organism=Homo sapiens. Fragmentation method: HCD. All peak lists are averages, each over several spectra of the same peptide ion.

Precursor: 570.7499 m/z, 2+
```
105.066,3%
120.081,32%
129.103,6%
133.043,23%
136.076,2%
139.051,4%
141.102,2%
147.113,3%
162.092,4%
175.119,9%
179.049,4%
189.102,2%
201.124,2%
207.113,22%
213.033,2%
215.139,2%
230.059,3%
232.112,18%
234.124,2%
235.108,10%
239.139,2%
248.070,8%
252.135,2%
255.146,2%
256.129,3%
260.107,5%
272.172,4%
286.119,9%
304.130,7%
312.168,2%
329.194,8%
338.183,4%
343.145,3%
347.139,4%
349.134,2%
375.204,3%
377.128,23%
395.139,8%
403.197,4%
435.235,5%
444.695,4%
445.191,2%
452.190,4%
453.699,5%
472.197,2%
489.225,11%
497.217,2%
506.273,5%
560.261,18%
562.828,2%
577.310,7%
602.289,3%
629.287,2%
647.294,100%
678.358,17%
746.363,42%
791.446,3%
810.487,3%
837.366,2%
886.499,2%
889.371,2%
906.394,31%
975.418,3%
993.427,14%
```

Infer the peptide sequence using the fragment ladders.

Charge 2+ and m/z 570.7499 put the neutral mass of the precursor at 1139.485 Da.

The y-ion series, read from the C-terminus, with a start of 19.018 (water plus a proton):
y1 175.119: +156.101 = R
y2 272.172: +97.053 = P
y3 329.194: +57.022 = G
y ion 489.225: +160.031 = perhaps C + G (order unknown)
y ion 560.261: +71.036 = A
y ion 647.294: +87.033 = S
y ion 746.363: +99.069 = V
y ion 906.394: +160.031 = perhaps C + G (order unknown)
y ion 993.427: +87.033 = S
Step from the last y ion to MH+: 147.07 = F

b ions: N-terminus first, starting mass one proton (1.007):
b2 235.108: +234.101 = perhaps A + Y, or F + S, or H + P (order unknown)
b ion 395.139: +160.031 = perhaps C + G (order unknown)

Partial sequence: FS<gap 160.031>VSA<gap 160.031>GPR.

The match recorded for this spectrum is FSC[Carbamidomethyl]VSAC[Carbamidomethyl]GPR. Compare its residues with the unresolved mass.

Gap 160.031 -> C[Carbamidomethyl] (160.031)
Gap 160.031 -> C[Carbamidomethyl] (160.031)
The peptide's calculated mass is 1139.485 Da.

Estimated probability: 0.99
Peak labels:
120.08 imm(F)
133.04 imm(C(cam))
175.12 y1
207.11 a2
230.06 int. SC[Carbamidomethyl]-18
232.11 int. C[Carbamidomethyl]V-28
235.11 b2
248.07 int. SC[Carbamidomethyl]
255.15 y2-17
260.11 int. C[Carbamidomethyl]V
272.17 y2
312.17 y3-17
329.19 y3
347.14 int. SC[Carbamidomethyl]V
377.13 b3-18
395.14 b3
444.70 y8-18^2
445.19 y8-17^2
453.70 y8^2
472.20 y4-17
489.23 y4
497.22 y9^2
560.26 y5
629.29 y6-18
647.29 y6
746.36 y7
889.37 y8-17
906.39 y8
975.42 y9-18
993.43 y9